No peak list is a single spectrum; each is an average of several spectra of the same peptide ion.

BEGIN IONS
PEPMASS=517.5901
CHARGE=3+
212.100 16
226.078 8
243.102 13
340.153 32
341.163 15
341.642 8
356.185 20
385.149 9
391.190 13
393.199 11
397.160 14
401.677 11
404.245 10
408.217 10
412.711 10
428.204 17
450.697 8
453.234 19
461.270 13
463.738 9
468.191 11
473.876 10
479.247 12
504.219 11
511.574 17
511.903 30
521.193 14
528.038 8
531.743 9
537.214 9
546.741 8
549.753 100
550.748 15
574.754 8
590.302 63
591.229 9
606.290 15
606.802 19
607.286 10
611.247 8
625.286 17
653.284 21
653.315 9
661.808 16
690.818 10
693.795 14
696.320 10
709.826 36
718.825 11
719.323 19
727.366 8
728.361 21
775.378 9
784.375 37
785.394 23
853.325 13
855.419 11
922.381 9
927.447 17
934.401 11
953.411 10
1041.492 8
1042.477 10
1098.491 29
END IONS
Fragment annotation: 404.25: y4, 461.27: y5, 590.30: y6, 727.37: y7, 784.38: y8, 855.42: y9, 428.20: y9²⁺, 463.74: y10²⁺, 1041.49: y11, 1098.49: y12, 549.75: y12²⁺, 606.29: y13²⁺, 212.10: b2, 340.15: b3, 453.23: b4, 625.29: b6, 696.32: b7, 653.28: b14²⁺, 661.81: y14-NH3²⁺, 718.83: y15-NH3²⁺, 607.29: b6-H2O, 537.21: b11-NH3²⁺, 693.80: b15-H2O²⁺, 511.57: precursor-H2O³⁺, 511.90: precursor-NH3³⁺, 243.10: int. NQ, 356.19: int. NQI, 606.80: y13²⁺+i, 719.32: y15-NH3²⁺+i
Best candidate: PNQIGDAAGHEGASVK, probability 0.99
PTMs: none
Theoretical neutral mass: 1549.7485 Da
Backbone bonds with an ion: 12 of 15
Protein: Malate synthase, glyoxysomal (LIP, P49081)
Location: 398-413
Species: Zea mays

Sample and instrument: The material is from Zea mays. Fragmentation by CID.